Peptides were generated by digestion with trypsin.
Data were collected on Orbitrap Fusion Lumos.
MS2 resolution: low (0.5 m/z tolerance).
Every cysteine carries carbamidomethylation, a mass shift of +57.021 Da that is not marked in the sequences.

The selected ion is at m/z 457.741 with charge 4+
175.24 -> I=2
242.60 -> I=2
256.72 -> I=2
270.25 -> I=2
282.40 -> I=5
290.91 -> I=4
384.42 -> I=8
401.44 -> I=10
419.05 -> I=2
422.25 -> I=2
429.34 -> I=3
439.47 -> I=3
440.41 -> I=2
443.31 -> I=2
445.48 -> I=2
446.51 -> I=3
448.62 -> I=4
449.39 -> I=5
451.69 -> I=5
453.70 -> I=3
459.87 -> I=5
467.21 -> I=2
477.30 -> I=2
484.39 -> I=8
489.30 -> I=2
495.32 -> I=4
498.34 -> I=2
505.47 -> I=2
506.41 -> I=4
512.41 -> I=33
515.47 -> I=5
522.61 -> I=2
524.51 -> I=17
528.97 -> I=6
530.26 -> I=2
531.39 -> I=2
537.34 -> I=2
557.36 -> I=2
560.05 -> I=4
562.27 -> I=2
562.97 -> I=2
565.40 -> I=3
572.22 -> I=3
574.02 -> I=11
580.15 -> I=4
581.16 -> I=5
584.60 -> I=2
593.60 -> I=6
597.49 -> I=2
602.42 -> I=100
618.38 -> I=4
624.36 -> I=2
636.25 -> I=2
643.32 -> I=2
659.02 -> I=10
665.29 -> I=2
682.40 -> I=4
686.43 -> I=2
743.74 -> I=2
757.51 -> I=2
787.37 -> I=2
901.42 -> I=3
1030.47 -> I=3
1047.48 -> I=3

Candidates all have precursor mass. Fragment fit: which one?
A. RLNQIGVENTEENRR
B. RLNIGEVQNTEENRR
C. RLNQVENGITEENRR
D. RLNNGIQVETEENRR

RLNQIGVENTEENRR, labeled A. Number of matched b and y ions: 16 for A, 8 for B, 10 for C and 11 for D.

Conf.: very strong
Peak assignments: 459.87 y7++; 1047.48 y8; 524.51 y8++; 574.02 y9++; 602.42 y10++; 659.02 y11++; 270.25 b2; 384.42 b3; 512.41 b4; 682.40 b6; 557.36 y4-NH3; 787.37 y6-NH3; 495.32 b4-NH3